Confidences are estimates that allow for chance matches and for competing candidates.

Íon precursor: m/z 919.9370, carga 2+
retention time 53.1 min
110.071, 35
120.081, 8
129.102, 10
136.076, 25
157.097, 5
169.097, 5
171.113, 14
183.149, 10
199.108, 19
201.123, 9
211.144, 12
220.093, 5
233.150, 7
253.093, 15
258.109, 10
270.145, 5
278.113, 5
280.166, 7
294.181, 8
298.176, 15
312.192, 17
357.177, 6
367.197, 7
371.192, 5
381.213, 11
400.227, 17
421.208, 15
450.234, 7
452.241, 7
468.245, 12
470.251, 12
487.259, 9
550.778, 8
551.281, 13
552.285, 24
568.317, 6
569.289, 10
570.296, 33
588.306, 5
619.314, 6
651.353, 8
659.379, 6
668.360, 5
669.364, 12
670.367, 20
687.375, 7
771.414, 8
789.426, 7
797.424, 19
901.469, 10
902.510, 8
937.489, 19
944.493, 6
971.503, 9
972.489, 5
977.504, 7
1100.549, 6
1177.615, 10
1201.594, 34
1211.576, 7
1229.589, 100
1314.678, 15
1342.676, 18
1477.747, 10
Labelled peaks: 220.093 = y2 +SN, 253.093 = b2 +HD, 972.489 = b8, 1100.549 = b9 +Q, 550.778 = b9 2+, 1229.589 = b10 +E, 1342.676 = b11 +I, 1211.576 = b10-H2O, 944.493 = a8, 1201.594 = a10, 1314.678 = a11, 371.192 = internal LQE, 110.071 = immonium H, 136.076 = immonium Y
Interpretation: HDSSIRYLQEIYNSN 90%
PTMs: none
Molecular formula: C79H119N23O28
Error: -0.0 ppm
Matched intensity: 35%
Backbone bonds with an ion: 6 of 14
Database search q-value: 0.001
From protein: Fibrinogen gamma chain (FGG, P02679)
Residues: 129-143
Measured neutral mass: 1837.859 Da

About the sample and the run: Species: Homo sapiens. The sample: material: lung tumor tissue; clinical group: non-small cell lung carcinoma; extract: MHC class I immunoprecipitation (W6/32), eluted peptides. Enzyme field: none; sample not digested. MS instrument: orbitrap.